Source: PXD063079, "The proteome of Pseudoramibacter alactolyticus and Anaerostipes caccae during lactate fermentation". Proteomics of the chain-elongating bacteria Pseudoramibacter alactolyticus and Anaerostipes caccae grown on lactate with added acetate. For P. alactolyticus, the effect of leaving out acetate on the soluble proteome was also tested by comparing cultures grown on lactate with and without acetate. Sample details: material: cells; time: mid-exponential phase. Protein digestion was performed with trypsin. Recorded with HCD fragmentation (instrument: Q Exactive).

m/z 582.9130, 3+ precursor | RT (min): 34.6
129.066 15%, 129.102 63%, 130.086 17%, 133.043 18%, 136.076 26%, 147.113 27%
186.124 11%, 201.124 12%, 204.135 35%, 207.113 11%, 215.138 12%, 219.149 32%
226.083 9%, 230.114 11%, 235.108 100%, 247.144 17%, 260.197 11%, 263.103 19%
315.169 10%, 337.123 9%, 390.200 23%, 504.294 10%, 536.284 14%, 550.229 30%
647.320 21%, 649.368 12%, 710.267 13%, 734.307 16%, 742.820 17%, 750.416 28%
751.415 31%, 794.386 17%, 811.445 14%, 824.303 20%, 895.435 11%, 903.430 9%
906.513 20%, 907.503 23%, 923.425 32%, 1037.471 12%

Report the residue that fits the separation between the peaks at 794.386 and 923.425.
The observed gap, 129.039, agrees with the residue mass of glutamate (E), 129.043.

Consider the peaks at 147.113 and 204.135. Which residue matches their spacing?
The residue matching the gap of 57.022 is glycine (G), residue mass 57.021.

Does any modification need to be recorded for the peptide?
Yes, carbamidomethylation on C9 and carbamidomethylation on C10.

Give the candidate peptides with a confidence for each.
DFIRDFENC[+57.0215]C[+57.0215]GEGK
Estimated probability: 0.99

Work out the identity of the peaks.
{"y1": 147.11, "y2": 204.14, "y4": 390.20, "y5": 550.23, "y6": 710.27, "y7": 824.30, "y12^2": 742.82, "b2": 263.10, "b5": 647.32, "b6": 794.39, "b7": 923.43, "b8": 1037.47, "y1-H2O": 129.10, "y1-NH3": 130.09, "y2-H2O": 186.12, "y3-H2O": 315.17, "y12-NH3^2": 734.31, "a2": 235.11, "a7": 895.44, "imm. C(cam)": 133.04}

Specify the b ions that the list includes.
b2, b5, b6, b7 and b8.

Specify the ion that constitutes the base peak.
Identity of m/z 235.108: a2 - the first 2 residues (DF), charge 1+, minus CO.